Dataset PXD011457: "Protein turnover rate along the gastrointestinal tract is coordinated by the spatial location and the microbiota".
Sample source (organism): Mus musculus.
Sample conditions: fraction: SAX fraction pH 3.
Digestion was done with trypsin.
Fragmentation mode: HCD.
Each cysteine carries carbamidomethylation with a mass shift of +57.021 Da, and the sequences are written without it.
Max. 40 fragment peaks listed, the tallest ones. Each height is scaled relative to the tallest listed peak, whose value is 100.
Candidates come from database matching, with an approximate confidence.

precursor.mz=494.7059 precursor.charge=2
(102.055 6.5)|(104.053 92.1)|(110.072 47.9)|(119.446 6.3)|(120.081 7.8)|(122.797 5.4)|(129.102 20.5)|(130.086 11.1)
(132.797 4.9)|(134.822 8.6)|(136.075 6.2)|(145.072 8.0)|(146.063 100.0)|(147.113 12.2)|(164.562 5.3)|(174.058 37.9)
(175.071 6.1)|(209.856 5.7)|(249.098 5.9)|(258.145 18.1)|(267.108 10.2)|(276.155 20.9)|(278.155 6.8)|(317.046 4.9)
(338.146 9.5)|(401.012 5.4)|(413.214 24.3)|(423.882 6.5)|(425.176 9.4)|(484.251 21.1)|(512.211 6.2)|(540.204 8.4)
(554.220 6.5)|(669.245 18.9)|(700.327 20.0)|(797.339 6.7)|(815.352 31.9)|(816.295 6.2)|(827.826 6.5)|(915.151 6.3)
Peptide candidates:
1) (ac)-MDSEAHEK (high, 99%)
Modified residues: acetylation on the N-terminus | Molecular formula: C39H61N11O17S | Calculated monoisotopic mass: 987.3968 Da | Precursor error: +0.5 ppm | Backbone bonds with an ion: 6 of 7 | From protein: Mitochondrial nicotinamide adenine dinucleotide transporter SLC25A51 (Slc25a51, Q5HZI9) | Position in protein: 2-9 | Residues the ladder does not order: S3-E4
Peak identities: [(146.063, "a1"), (104.053, "immonium M"), (110.072, "immonium H"), (174.058, "b1"), (815.352, "y7"), (413.214, "y3"), (484.251, "y4"), (276.155, "y2"), (129.102, "y1-H2O"), (700.327, "y6"), (258.145, "y2-H2O"), (147.113, "y1"), (130.086, "y1-NH3"), (267.108, "internal-HE"), (338.146, "internal-EAH"), (425.176, "internal-SEAH"), (797.339, "y7-H2O"), (102.055, "immonium E"), (249.098, "internal-HE-H2O")]